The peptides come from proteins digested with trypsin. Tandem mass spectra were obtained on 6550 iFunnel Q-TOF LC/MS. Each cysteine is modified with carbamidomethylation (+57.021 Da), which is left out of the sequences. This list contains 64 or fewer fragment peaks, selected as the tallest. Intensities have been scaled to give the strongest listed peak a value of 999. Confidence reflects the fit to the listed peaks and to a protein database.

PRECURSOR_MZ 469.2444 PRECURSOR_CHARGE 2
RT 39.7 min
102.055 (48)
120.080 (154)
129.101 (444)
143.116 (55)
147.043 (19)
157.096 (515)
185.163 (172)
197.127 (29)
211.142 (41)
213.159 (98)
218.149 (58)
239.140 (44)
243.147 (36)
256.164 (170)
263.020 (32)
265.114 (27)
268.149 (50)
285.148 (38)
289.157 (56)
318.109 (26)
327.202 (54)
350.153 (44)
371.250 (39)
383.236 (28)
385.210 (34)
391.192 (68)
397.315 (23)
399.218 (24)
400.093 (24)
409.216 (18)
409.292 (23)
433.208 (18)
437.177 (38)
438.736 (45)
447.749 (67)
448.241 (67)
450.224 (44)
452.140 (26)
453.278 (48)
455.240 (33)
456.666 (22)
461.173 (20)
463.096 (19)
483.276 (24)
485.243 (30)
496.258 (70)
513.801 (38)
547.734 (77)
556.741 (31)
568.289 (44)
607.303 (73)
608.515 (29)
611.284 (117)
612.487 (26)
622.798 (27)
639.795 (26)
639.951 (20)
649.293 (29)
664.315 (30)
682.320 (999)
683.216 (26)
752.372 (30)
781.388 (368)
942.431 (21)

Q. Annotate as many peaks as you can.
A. y2 at 218.149, y4 at 496.258, y5 at 611.284, y6 at 682.320, y7 at 781.388, b1 at 157.096, b2 at 256.164, b3 at 327.202, y6-18 at 664.315, a1 at 129.101, internal FMA at 350.153, internal VADF at 433.208, immonium F at 120.080

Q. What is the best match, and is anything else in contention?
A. (+43.01)-LVADFMAK - 0.85; or another sequence or form - 0.15

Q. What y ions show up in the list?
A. y2, y4, y5, y6 and y7.

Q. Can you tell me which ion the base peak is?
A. m/z 682.320 is y6: the last 6 residues (ADFMAK), charge 1+.

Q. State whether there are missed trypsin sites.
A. No missed sites.